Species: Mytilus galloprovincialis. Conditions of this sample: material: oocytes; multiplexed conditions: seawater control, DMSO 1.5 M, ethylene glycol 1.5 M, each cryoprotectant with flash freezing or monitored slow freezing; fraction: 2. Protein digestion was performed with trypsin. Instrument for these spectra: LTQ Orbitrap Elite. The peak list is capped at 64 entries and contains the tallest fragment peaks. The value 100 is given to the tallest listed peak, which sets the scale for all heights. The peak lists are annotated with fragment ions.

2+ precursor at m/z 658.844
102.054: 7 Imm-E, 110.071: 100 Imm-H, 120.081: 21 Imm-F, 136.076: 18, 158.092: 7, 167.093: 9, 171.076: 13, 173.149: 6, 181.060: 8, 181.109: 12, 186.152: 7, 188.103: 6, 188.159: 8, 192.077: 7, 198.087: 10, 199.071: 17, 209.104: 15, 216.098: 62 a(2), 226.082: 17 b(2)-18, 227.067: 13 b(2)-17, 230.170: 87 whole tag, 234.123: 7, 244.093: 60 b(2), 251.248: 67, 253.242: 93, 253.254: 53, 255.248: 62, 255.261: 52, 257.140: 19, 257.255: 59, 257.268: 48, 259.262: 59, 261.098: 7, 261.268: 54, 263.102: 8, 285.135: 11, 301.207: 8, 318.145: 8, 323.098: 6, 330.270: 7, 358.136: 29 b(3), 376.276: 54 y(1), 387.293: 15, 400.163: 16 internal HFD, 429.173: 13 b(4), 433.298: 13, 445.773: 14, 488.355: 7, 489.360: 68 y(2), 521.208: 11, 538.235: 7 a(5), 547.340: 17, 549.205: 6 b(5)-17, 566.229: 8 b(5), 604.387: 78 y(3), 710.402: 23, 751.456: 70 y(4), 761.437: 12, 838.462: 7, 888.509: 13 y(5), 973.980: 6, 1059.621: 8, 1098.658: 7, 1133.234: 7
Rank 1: NENAHFDIK[TMT6plex] (99%)
PTMs: a TMT 6/10/11-plex tag on K9
Calculated monoisotopic mass: 1315.6724 Da
Share of listed intensity explained: 44%
Bond coverage: 7 of 8
Precursor neutral mass: 1315.673 Da
Residues the ladder does not order: N1-E2